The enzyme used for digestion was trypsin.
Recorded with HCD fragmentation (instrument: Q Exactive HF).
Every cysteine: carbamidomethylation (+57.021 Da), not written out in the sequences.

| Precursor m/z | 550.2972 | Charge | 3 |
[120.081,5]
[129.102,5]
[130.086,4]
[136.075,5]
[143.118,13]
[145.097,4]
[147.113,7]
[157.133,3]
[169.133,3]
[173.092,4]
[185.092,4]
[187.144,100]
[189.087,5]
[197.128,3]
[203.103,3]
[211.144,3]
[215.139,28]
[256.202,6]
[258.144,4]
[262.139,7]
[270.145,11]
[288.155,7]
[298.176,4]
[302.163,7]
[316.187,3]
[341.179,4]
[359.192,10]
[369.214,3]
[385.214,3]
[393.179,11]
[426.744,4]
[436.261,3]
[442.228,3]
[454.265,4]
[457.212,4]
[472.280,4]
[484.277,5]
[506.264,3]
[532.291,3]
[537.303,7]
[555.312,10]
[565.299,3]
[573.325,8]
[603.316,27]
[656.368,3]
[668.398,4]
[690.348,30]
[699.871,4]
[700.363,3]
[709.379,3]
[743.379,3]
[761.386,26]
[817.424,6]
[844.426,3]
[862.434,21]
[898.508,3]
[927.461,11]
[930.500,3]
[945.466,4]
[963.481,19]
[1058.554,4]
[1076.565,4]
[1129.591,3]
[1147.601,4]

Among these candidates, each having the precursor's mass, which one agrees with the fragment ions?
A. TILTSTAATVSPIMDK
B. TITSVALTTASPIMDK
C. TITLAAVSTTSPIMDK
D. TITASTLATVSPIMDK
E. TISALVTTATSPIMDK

B = TITSVALTTASPIMDK.

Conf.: 99%
Fragment assignments: 129.10 is y1-H2O; 130.09 is y1-NH3; 145.10 is internal TA-CO; 147.11 is y1; 173.09 is internal TA; 185.09 is internal SP; 187.14 is a2; 189.09 is internal TS; 197.13 is b2-H2O; 203.10 is internal TT; 211.14 is internal PI; 215.14 is b2; 258.14 is internal SVA; 262.14 is y2; 270.15 is internal TSV-H2O; 288.16 is internal TSV; 298.18 is b3-H2O; 302.16 is y5^2; 316.19 is b3; 359.19 is internal TSVA; 369.21 is internal ASPI; 393.18 is y3; 457.21 is internal PIMD; 484.28 is b5-H2O; 506.26 is y4; 555.31 is b6-H2O; 565.30 is y11-H2O^2; 573.33 is b6; 603.32 is y5; 668.40 is b7-H2O; 690.35 is y6; 743.38 is y7-H2O; 761.39 is y7; 844.43 is y8-H2O; 862.43 is y8; 945.47 is y9-H2O; 963.48 is y9; 1058.55 is y10-H2O; 1076.57 is y10; 1129.59 is y11-H2O; 1147.60 is y11